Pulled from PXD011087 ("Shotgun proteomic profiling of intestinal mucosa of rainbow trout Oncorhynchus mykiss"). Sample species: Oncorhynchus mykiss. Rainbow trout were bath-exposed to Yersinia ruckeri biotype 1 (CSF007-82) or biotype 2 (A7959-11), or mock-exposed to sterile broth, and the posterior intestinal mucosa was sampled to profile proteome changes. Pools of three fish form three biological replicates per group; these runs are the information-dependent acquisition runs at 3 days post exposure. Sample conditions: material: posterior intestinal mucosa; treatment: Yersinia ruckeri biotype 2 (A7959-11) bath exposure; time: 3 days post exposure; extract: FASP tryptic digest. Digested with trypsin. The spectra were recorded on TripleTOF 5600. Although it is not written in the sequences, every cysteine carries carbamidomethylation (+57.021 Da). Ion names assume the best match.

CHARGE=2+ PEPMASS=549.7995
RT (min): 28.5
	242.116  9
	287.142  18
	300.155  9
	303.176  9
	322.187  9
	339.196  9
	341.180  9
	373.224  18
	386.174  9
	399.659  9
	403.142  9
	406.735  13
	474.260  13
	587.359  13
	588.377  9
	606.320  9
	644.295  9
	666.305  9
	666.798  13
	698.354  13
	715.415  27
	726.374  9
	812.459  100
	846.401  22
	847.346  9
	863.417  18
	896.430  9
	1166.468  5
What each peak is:
y3: 373.224
y4: 474.260
y5: 587.359
y6: 715.415
y7: 812.459
y7(2+): 406.735
b8: 726.374
int(TPT): 300.155
Best match: GGATPQLTPTR
Probability correct: 99%
Mods: none
Chemical formula: C46H79N15O16
Mass error: +1.4 ppm
Matched intensity: 49%
Backbone bonds with an ion: 5 of 10
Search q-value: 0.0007
Species: Oncorhynchus mykiss
Residues the ladder does not order: G1-T4, P9-R11